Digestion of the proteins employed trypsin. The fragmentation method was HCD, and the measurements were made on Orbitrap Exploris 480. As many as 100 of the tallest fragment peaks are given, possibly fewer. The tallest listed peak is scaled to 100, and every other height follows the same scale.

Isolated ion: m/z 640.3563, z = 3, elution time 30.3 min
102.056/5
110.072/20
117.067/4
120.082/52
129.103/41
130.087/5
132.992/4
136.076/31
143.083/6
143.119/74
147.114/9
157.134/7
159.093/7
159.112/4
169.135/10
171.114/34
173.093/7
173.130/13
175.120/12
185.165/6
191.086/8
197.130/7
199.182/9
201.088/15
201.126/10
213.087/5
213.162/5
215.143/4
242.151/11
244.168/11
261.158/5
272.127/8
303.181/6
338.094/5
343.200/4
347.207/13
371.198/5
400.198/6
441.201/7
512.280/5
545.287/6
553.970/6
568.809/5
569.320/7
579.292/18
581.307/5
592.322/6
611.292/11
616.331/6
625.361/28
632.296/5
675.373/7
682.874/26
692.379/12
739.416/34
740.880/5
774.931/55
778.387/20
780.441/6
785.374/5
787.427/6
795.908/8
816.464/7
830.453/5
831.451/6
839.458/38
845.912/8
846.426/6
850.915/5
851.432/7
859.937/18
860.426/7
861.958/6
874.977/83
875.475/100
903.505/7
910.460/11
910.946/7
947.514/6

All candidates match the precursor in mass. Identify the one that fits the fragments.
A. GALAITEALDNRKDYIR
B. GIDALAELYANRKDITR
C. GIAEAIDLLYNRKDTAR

Candidate C: GIAEAIDLLYNRKDTAR.

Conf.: 99%
Fragment ions: 102.056 = immonium E, 136.076 = immonium Y, 143.119 = a2, 171.114 = b2, 173.093 = int TA, 175.120 = y1, 201.088 = int AE, 242.151 = b3, 272.127 = int AEA, 343.200 = a4, 347.207 = y3, 371.198 = b4, 512.280 = y8^2, 625.361 = y10^2, 682.874 = y11^2, 739.416 = y12^2, 774.931 = y13^2, 830.453 = y14-H2O^2, 839.458 = y14^2, 874.977 = y15^2, 875.475 = y15^2+i